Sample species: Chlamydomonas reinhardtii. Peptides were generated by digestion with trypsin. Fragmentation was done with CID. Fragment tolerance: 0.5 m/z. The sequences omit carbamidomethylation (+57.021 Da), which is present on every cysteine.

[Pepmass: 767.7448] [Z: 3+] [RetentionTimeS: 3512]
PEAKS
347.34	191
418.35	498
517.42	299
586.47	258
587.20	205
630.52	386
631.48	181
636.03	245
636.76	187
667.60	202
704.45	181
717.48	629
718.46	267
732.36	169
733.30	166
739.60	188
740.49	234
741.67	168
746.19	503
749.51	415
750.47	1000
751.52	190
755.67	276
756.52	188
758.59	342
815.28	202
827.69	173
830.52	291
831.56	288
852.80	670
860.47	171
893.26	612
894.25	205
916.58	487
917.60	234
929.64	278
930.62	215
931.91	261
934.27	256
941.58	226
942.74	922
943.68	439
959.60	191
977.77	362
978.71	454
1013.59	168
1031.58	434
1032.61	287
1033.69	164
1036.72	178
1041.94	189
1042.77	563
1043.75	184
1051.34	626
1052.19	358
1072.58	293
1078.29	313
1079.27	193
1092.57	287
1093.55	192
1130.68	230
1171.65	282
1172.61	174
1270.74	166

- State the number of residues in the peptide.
  Residues: 23.

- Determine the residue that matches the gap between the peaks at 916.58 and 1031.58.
  Gap of 115.00 observed, consistent with residue mass 115.03 for aspartate (D).

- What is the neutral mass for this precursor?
  M = (m/z − 1.00728) × 3 = 2300.213 Da.

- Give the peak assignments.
  y3	347.34
y4	418.35
y5	517.42
y6	630.52
y7	758.59
y9	916.58
y10	1031.58
y11	1130.68
y21++	1051.34
b9	860.47
b10	959.60
b11	1072.58
b12	1171.65
b12++	586.47
b13	1270.74
b13++	636.03
b18++	893.26
b19++	942.74
b21++	1042.77
b22++	1078.29
y7-H2O	740.49
y10-H2O	1013.59
b10-H2O	941.58
b17-H2O++	827.69
y6 iso1	631.48
y9 iso1	917.60
y10 iso1	1032.61
b12 iso1	1172.61

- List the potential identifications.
  SLSEGAEVSVLVVDGTQLVAEAK [high]

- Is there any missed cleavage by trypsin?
  No, none.